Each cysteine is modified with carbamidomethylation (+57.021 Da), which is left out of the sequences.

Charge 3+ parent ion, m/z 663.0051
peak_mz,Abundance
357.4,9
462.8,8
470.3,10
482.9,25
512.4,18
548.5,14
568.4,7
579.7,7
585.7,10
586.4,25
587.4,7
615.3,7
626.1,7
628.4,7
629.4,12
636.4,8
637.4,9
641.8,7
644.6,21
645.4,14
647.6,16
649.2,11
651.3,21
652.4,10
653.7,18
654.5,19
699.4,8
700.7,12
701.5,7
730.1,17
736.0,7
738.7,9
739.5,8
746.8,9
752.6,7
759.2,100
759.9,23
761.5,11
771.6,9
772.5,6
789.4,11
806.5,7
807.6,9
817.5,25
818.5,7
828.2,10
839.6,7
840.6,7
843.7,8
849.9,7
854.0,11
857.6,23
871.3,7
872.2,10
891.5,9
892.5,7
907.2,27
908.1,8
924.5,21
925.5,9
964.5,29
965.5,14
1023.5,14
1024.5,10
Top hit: YQELLNYVFSDNQVVR
Assignment confidence: high, 90%
Runners-up: none close
PTMs: none; Calculated mass: 1985.9847 Da; Precursor mass error: +4.4 ppm; Share of listed intensity explained: 30%; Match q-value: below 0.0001; Observed mass: 1985.993 Da; Stretches of unproven order: Y1-N6, S10-D11, N12-V14
Ions assigned: 482.9 = y8++, 512.4 = b8++, 615.3 = y5, 629.4 = b10++ or b5-H2O, 761.5 = b6, 817.5 = y7, 818.5 = y7 isotope, 839.6 = y14-H2O++, 857.6 = b14++, 907.2 = b15++, 924.5 = b7, 925.5 = b7 isotope, 964.5 = y8, 965.5 = y8 isotope, 1023.5 = b8, 1024.5 = b8 isotope

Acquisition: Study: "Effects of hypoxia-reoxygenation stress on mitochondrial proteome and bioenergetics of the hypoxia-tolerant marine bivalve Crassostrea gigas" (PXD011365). Source organism: Magallana gigas. Sample details: material: gill mitochondria; extract: phosphoprotein-enriched mitochondrial proteins. Proteolytic enzyme: trypsin. Expect fragment mass errors of up to 0.5 m/z.